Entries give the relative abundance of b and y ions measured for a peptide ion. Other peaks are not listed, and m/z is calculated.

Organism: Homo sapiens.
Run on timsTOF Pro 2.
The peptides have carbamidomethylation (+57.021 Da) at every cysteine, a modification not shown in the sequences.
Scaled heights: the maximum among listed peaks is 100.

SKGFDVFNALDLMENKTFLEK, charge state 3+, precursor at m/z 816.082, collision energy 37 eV
216.134 ... 100 (b2)
1087.546 ... 92 (y18++)
879.493 ... 89 (y7)
391.198 ... 86 (b7++)
535.251 ... 86 (b5)
626.834 ... 86 (y10++)
1014.011 ... 86 (y17++)
781.388 ... 78 (b7)
1008.536 ... 75 (y8)
1139.577 ... 62 (y9)
1079.552 ... 59 (b10)
1116.056 ... 58 (y19++)
1086.046 ... 56 (b19++)
1438.703 ... 56 (b13)
570.292 ... 52 (y9++)
448.219 ... 42 (b8++)
389.239 ... 41 (y3)
833.429 ... 41 (y14++)
740.889 ... 38 (y12++)
906.964 ... 38 (y15++)
637.356 ... 36 (y5)
1194.579 ... 34 (b11)
536.308 ... 33 (y4)
634.320 ... 33 (b6)
966.468 ... 20 (b9)
1252.661 ... 17 (y10)
776.408 ... 16 (y13++)

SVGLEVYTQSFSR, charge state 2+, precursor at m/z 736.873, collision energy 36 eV
888.421 ... 100 (y7)
987.489 ... 77 (y8)
1116.532 ... 54 (y9)
725.358 ... 48 (y6)
496.251 ... 47 (y4)
244.129 ... 45 (b3)
486.256 ... 39 (b5)
357.213 ... 33 (b4)
624.310 ... 29 (y5)
1286.638 ... 27 (y11)
585.324 ... 9 (b6)

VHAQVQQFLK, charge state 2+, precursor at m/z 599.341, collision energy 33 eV
961.547 ... 100 (y8)
308.172 ... 96 (b3)
938.484 ... 74 (b8)
663.382 ... 71 (y5)
237.135 ... 70 (b2)
436.230 ... 58 (b4)
535.299 ... 58 (b5)
407.265 ... 42 (y3)
791.416 ... 36 (b7)
1051.568 ... 35 (b9)
663.357 ... 32 (b6)
890.509 ... 30 (y7)
535.324 ... 16 (y4)
762.451 ... 14 (y6)

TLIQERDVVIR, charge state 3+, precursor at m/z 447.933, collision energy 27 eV
507.788 ... 100 (y8++)
620.872 ... 85 (y10++)
601.367 ... 37 (y5)
564.330 ... 30 (y9++)
584.340 ... 30 (b10++)
486.340 ... 17 (y4)

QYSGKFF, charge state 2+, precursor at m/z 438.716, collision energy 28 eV
313.155 ... 100 (y2)
585.303 ... 79 (y5)
498.271 ... 71 (y4)
292.129 ... 16 (b2)
441.250 ... 16 (y3)
711.346 ... 16 (b6)